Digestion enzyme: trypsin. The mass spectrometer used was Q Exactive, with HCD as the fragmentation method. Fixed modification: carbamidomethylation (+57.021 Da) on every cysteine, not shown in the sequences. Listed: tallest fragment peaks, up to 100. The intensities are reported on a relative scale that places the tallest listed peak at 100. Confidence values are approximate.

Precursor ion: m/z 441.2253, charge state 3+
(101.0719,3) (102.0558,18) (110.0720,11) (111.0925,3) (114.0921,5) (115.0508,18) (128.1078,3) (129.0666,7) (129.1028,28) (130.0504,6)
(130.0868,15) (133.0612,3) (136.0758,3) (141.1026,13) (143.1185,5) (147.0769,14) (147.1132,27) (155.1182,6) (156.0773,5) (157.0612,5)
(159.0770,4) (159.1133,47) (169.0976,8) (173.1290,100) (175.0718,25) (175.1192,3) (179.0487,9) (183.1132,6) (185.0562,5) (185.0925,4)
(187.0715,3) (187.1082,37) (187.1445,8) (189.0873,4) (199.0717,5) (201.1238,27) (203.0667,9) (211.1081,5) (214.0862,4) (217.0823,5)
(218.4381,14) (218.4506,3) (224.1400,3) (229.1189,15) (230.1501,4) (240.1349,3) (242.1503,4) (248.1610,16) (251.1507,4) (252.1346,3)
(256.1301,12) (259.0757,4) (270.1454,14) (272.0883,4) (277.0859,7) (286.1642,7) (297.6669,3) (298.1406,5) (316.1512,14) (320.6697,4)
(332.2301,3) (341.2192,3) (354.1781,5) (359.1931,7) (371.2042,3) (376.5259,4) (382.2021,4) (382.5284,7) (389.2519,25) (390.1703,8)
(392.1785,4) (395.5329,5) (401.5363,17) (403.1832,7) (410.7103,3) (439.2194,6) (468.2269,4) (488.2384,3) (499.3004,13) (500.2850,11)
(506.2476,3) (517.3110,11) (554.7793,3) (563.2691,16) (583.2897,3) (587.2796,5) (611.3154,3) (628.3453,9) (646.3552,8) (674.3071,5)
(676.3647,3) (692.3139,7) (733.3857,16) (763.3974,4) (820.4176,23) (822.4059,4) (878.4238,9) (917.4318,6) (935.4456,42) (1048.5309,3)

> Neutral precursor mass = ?
First m/z − 1.00728, then × 3: 1320.654 Da.

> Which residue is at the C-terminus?
Lysine, i.e. K.

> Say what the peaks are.
159.1133 = a2, 935.4456 = y7, 187.1082 = b2, 129.1028 = y1-H2O, 147.1132 = y1, 389.2519 = y2, 820.4176 = y6, 102.0558 = imm E, 733.3857 = y5, 130.0868 = y1-NH3, 316.1512 = int(SID), 499.3004 = y3-H2O, 256.1301 = b3-H2O, 517.3110 = y3, 500.2850 = y3-NH3, 628.3453 = y4-H2O, 169.0976 = b2-H2O, 646.3552 = y4, 403.1832 = int(SSID), 917.4318 = y7-H2O, 298.1406 = int(SID-H2O), 587.2796 = int(SEQK(+114.04)), 468.2269 = y7^2, 410.7103 = y6^2, 101.0719 = imm Q, 1048.5309 = y8

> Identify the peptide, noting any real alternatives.
VSSIDSSEQK(+114.04)K (confidence 99%)

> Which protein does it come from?
Rho GTPase-activating protein 12 (ARHGAP12, Q8IWW6), residues 615 to 625.

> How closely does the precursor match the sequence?
The computed m/z is 441.2247; the error is therefore +1.5 ppm.

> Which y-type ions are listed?
y1, y2, y3, y4, y5, y6, y7 and y8.